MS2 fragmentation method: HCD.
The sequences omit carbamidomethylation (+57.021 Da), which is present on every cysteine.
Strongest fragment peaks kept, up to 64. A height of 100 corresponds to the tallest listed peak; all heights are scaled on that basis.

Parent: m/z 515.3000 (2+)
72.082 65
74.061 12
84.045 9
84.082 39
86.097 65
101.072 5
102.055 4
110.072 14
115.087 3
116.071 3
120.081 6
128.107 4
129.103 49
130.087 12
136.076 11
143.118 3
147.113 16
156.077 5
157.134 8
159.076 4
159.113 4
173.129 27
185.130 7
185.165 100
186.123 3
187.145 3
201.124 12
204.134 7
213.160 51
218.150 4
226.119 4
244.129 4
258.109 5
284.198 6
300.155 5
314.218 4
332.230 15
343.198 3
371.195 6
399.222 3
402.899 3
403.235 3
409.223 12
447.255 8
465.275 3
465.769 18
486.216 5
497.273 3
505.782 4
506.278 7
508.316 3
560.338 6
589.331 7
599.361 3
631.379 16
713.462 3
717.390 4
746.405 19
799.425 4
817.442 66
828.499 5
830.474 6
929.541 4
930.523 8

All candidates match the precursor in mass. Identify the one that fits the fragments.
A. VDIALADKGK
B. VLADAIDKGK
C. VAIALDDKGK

B, peptide VLADAIDKGK.

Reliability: 99%
Peak labels: immonium V 72.082; immonium K-NH3 84.082; immonium L/I 86.097; y1-H2O 129.103; y1-NH3 130.087; y1 147.113; int. LA-CO 157.134; int. LA 185.130; a2 185.165; y2-H2O 186.123; y2 204.134; b2 213.160; int. DK 244.129; int. ADA 258.109; b3 284.198; int. LAD 300.155; y3-H2O 314.218; y3 332.230; int. LADA 371.195; b4 399.222; y8²⁺ 409.223; y4 447.255; y9²⁺ 465.769; y5 560.338; y6 631.379; y7 746.405; y8-H2O 799.425; y8 817.442; y9 930.523